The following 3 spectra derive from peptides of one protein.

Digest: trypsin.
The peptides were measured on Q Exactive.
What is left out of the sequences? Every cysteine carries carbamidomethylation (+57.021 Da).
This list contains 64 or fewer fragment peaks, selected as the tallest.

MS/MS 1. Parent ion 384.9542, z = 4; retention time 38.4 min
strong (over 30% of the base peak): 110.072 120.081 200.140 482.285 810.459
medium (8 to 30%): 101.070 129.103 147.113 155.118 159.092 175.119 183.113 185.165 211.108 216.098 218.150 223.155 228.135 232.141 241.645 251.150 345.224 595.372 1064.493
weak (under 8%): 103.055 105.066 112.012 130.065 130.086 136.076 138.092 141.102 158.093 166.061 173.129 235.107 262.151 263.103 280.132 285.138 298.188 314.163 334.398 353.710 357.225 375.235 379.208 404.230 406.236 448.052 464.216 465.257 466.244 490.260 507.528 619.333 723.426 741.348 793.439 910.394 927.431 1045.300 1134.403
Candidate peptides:
  LVLFHGENHDLSR, 99%
Fragment ions:
110.072: immonium H
120.081: immonium F
158.093: y1-17
175.119: y1
185.165: a2
262.151: y2
314.163: y5^2
357.225: y3-18
375.235: y3
464.216: y8^2
490.260: y4
910.394: y8-17
927.431: y8
1064.493: y9
Probable co-eluting peptide: INISQIHIGR [z=3] - b2 228.135, y2 232.141, y3 345.224, y4 482.285, y6 723.426, y7 810.459

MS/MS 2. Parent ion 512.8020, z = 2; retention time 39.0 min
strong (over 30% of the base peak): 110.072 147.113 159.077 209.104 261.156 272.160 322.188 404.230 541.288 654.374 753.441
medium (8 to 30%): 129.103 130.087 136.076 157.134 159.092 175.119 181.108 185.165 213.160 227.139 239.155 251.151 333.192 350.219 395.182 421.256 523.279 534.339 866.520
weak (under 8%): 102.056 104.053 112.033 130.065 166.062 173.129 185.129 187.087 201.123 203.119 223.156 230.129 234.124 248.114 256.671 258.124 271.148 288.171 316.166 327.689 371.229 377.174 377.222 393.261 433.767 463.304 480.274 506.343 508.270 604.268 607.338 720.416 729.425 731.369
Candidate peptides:
  SALVLHAWK, 99%
Fragment ions:
110.072: immonium H
129.103: y1-18
130.087: y1-17
147.113: y1
157.134: int(AL-28)
159.077: b2
159.092: immonium W
181.108: int(HA-28)
185.129: int(AL)
185.165: int(LV-28)
209.104: int(HA)
213.160: int(LV)
223.156: int(LH-28)
230.129: int(AW-28)
251.151: int(LH)
258.124: int(AW)
271.148: y4^2
272.160: b3
316.166: y2-17
322.188: int(LHA)
327.689: y5^2
333.192: y2
350.219: int(VLH)
371.229: b4
377.222: y6^2
395.182: int(HAW)
404.230: y3
421.256: int(VLHA)
433.767: y7^2
463.304: int(LVLH)
508.270: int(LHAW)
523.279: y4-18
541.288: y4
654.374: y5
753.441: y6
866.520: y7

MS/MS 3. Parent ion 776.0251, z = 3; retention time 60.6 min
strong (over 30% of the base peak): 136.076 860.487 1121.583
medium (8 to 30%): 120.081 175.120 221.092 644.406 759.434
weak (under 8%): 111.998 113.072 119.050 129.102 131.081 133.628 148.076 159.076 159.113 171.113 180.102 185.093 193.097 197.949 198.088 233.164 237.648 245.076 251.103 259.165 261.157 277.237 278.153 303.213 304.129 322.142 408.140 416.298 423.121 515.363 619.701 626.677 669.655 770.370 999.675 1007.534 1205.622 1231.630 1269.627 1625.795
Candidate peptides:
  YGTTDYEDLM(+15.99)NFTDEVLKR, 99%
Fragment ions:
120.081: immonium F
131.081: int(GT-28)
136.076: immonium Y
159.076: int(GT)
175.120: y1
193.097: a2
221.092: b2
245.076: int(ED)
303.213: y2
304.129: b3-18
322.142: b3
408.140: int(DYE)
416.298: y3
515.363: y4
644.406: y5
759.434: y6
860.487: y7
1007.534: y8
1121.583: y9
1625.795: y13

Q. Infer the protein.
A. Peptidase S9 prolyl oligopeptidase (TPE_0725, S6A342, Treponema pedis).

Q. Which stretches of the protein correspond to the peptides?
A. SALVLHAWK (123-131), YGTTDYEDLMNFTDEVLKR (480-498), LVLFHGENHDLSR (619-631).

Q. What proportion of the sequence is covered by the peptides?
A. The sequence coverage is 41 of 656 residues, equal to 6%.